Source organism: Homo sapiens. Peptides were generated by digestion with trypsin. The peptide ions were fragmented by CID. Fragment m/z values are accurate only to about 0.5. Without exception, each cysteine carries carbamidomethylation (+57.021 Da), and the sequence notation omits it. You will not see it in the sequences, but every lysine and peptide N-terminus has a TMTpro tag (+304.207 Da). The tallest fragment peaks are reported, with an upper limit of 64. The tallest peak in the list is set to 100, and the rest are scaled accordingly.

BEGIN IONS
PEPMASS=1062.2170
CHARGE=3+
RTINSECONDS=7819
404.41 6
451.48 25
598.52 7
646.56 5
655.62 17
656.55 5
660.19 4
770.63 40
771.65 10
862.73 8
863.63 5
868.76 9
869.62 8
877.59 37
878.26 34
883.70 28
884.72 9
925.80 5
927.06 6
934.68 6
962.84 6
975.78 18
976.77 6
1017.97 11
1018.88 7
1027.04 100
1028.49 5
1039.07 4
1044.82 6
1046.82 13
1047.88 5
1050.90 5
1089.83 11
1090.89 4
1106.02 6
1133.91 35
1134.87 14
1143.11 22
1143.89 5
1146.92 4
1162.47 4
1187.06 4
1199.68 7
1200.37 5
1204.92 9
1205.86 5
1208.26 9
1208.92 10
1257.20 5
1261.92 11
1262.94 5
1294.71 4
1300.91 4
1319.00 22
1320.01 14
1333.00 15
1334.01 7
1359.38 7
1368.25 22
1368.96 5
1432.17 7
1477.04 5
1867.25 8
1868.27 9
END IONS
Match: VELSEINGDAGSNYINASYIDGFK (99%)
Modified residues: only the fixed ones | Calculated mass: 3183.6221 Da | Bond coverage: 19 of 23 | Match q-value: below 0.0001 | From protein: Receptor-type tyrosine-protein phosphatase C (PTPRC, P08575) | Neutral mass: 3183.629 Da | Residues the ladder does not order: E2-L3, S4-E5, G11-S12, N13-Y14
Explained peaks: 404.41 -> b1, 451.48 -> y1, 598.52 -> y2, 646.56 -> b3, 655.62 -> y3, 656.55 -> y3 isotope, 660.19 -> y9++, 770.63 -> y4, 771.65 -> y4 isotope, 862.73 -> b5, 863.63 -> b5 isotope, 868.76 -> b14-H2O++, 877.59 -> b14++, 883.70 -> y5, 884.72 -> y5 isotope, 927.06 -> y14++, 962.84 -> y15++, 975.78 -> b6, 976.77 -> b6 isotope, 1017.97 -> b17-H2O++, 1046.82 -> y6, 1047.88 -> y6 isotope, 1089.83 -> b7, 1090.89 -> b7 isotope, 1106.02 -> y18++, 1133.91 -> y7, 1134.87 -> y7 isotope, 1146.92 -> b8, 1162.47 -> y19++, 1204.92 -> y8, 1205.86 -> y8 isotope, 1208.26 -> b20++, 1261.92 -> b9, 1262.94 -> b9 isotope, 1300.91 -> y9-H2O, 1319.00 -> y9, 1320.01 -> y9 isotope, 1333.00 -> b10, 1334.01 -> b10 isotope, 1477.04 -> b12, 1867.25 -> b15, 1868.27 -> b15 isotope